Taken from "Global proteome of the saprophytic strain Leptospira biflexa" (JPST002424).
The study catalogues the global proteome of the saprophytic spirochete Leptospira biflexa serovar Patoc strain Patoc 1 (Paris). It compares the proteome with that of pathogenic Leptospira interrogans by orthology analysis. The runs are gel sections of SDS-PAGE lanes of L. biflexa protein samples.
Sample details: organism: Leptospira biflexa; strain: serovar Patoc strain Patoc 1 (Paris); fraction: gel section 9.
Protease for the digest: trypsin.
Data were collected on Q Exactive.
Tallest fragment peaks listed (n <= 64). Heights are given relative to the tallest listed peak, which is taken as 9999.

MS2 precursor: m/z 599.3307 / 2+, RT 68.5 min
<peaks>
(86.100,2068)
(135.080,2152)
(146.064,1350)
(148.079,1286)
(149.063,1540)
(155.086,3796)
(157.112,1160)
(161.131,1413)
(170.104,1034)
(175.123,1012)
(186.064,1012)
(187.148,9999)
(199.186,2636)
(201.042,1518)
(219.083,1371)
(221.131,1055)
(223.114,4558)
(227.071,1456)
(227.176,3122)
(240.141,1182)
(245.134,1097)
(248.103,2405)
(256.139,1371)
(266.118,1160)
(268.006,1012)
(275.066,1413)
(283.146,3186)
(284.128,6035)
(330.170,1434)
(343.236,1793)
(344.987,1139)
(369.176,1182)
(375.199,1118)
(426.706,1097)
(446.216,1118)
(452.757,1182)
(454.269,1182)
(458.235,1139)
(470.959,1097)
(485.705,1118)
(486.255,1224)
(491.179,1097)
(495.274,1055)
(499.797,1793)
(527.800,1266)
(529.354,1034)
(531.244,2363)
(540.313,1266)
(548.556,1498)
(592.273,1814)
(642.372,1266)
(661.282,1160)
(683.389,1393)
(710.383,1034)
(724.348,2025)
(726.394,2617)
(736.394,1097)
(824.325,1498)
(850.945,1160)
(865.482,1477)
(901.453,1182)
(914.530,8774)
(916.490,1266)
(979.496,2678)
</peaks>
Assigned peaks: {"914.53": "y8", "155.09": "b2 +GP", "284.13": "b3 +E", "486.26": "y4-H2O", "266.12": "b3-H2O", "256.14": "a3"}
Assignment: GPEPLSLDEIK (confidence 0.60)